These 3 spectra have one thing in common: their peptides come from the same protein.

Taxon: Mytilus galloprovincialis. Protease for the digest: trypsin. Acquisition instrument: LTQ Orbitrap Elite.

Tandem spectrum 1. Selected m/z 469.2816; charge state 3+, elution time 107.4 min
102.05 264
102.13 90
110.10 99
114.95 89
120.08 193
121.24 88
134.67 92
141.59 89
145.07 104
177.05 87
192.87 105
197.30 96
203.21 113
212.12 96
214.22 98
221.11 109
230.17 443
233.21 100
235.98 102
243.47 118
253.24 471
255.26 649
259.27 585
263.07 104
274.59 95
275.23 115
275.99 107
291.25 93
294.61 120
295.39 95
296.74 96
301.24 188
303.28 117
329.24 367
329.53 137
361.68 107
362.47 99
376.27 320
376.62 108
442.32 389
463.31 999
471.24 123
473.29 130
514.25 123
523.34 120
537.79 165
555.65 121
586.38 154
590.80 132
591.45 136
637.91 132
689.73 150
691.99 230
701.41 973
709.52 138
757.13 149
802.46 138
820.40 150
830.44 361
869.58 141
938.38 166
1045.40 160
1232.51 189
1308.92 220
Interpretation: (+229.16)-VISGDELSK(+229.16)
How sure: secure, 99%
Fragment assignments: 463.31 (y2), 701.41 (b5), 230.17 (cleaved tag), 442.32 (b2), 329.24 (b1), 830.44 (b6), 376.27 (y1), 102.05 (Imm-E), 301.24 (a1), 586.38 (b4), 802.46 (y5-H2O)

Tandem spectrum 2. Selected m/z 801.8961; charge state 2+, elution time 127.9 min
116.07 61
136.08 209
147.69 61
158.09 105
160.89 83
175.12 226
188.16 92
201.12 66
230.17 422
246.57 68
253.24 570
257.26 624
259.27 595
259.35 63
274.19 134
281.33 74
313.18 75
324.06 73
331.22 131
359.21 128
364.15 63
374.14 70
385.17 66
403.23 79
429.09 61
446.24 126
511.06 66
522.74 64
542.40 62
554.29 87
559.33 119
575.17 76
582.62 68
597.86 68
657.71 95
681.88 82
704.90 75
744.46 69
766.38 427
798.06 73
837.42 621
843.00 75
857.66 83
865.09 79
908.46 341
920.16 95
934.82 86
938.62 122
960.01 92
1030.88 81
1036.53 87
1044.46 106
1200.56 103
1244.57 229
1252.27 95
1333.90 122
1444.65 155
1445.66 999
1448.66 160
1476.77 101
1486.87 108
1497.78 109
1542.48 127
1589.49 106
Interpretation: (+229.16)-ESIYDAYEEVR
How sure: secure, 99%
Fragment assignments: 837.42 (b5), 766.38 (y6), 230.17 (cleaved tag), 908.46 (b6), 1244.57 (y10), 175.12 (y1), 136.08 (Imm-Y), 274.19 (y2), 331.22 (a1), 359.21 (b1), 446.24 (b2), 559.33 (b3), 1044.46 (y8), 158.09 (y1-NH3), 1200.56 (b8), 403.23 (y3), 364.15 (internal AYE)

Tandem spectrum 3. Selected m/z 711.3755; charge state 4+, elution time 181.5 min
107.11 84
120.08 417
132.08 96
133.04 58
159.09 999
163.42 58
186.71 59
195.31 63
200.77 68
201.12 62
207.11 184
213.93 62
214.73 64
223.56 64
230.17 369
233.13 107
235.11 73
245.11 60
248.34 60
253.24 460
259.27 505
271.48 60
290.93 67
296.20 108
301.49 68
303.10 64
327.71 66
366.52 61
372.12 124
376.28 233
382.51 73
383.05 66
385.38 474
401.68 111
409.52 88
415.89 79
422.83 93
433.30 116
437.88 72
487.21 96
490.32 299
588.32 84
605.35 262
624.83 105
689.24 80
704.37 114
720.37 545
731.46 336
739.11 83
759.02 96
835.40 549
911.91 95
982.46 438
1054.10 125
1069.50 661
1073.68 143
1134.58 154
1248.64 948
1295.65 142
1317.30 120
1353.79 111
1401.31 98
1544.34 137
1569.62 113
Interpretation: (+229.16)-K(+229.16)DDSETNWLLLSFDDDNK(+229.16)
How sure: secure, 99%
Fragment assignments: 159.09 (Imm-W), 1248.64 (b7), 1069.50 (y7), 835.40 (y5), 720.37 (y4), 982.46 (y6), 120.08 (Imm-F), 230.17 (cleaved tag), 490.32 (y2), 605.35 (y3), 376.28 (y1), 207.11 (internal SF-CO), 1295.65 (y9), 624.83 (b7 2+), 588.32 (y3-NH3), 235.11 (internal SF), 201.12 (internal LS)

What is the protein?
ADF-H domain-containing protein (MGAL_10B009277, A0A8B6CEA7).

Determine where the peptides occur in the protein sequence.
ESIYDAYEEVR (7-17), KDDSETNWLLLSFDDDNK (18-35), VISGDELSK (64-72).

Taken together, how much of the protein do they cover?
Together they cover 38 out of 81 residues (47%).